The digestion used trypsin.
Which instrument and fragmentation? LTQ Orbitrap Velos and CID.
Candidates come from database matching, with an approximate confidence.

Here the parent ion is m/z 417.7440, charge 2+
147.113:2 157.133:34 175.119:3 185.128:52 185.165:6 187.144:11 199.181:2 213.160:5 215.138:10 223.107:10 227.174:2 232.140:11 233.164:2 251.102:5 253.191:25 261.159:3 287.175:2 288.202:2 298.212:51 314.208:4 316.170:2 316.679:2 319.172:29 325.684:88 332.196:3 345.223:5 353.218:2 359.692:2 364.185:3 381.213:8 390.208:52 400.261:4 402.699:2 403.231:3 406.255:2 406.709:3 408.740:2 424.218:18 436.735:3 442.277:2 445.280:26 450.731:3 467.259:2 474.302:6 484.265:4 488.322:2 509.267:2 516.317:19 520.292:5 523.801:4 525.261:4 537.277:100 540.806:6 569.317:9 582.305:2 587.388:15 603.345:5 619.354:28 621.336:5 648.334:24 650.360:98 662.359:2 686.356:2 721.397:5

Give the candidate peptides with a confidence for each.
LAIFASGR (prob. 0.99)

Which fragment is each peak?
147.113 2 n/a
157.133 34 a2
175.119 3 y1
185.128 52 b2
185.165 6 n/a
187.144 11 n/a
199.181 2 n/a
213.160 5 n/a
215.138 10 n/a
223.107 10 n/a
227.174 2 n/a
232.140 11 y2
233.164 2 int. IF-CO
251.102 5 n/a
253.191 25 n/a
261.159 3 int. IF
287.175 2 n/a
288.202 2 n/a
298.212 51 b3
314.208 4 n/a
316.170 2 n/a
316.679 2 y6-H2O++
319.172 29 y3
325.684 88 y6++
332.196 3 int. AIF
345.223 5 n/a
353.218 2 n/a
359.692 2 n/a
364.185 3 n/a
381.213 8 n/a
390.208 52 y4
400.261 4 n/a
402.699 2 n/a
403.231 3 int. AIFA
406.255 2 n/a
406.709 3 n/a
408.740 2 p-H2O++
424.218 18 n/a
436.735 3 n/a
442.277 2 n/a
445.280 26 b4
450.731 3 n/a
467.259 2 n/a
474.302 6 n/a
484.265 4 n/a
488.322 2 a5
509.267 2 n/a
516.317 19 b5
520.292 5 n/a
523.801 4 n/a
525.261 4 n/a
537.277 100 y5
540.806 6 n/a
569.317 9 n/a
582.305 2 n/a
587.388 15 n/a
603.345 5 b6
619.354 28 n/a
621.336 5 n/a
648.334 24 n/a
650.360 98 y6
662.359 2 n/a
686.356 2 n/a
721.397 5 y7

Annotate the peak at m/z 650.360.
What appears at m/z 650.360 is y6, namely the last 6 residues (IFASGR), charge 1+.